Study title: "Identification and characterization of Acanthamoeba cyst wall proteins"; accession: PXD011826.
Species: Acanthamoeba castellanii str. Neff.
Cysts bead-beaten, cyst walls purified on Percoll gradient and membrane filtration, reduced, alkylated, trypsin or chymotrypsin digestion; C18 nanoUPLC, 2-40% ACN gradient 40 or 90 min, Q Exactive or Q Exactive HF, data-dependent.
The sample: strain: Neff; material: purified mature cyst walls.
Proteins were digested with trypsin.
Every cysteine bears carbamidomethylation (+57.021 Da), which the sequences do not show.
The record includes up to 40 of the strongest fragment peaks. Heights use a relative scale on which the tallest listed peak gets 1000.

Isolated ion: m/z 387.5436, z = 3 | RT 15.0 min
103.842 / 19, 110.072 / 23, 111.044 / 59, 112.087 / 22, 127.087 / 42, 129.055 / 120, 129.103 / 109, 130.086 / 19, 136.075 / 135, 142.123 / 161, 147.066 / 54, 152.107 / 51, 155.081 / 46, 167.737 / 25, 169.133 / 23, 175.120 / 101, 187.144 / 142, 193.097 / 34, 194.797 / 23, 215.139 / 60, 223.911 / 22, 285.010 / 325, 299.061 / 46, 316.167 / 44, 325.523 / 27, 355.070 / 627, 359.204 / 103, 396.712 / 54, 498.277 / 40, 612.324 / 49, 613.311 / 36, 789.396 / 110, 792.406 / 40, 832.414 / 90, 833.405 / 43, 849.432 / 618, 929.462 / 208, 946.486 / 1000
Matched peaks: 946.486: y8, 849.432: y7, 929.462: y8-NH3, 187.144: a2, 136.075: imm(Y), 359.204: y3, 175.120: y1, 832.414: y7-NH3, 215.139: b2, 396.712: y6++, 612.324: y5-NH3, 155.081: int. PG, 316.167: y8+++, 127.087: int. PG-CO, 498.277: y4-NH3, 792.406: y6, 112.087: imm(R-NH3)
Candidate: LTPGYNRPSR, firm, 99%
PTMs: none | Elemental formula: C50H81N17O15 | Calculated monoisotopic mass: 1159.6098 Da | Error: -0.7 ppm | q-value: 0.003 | Precursor neutral mass: 1159.609 Da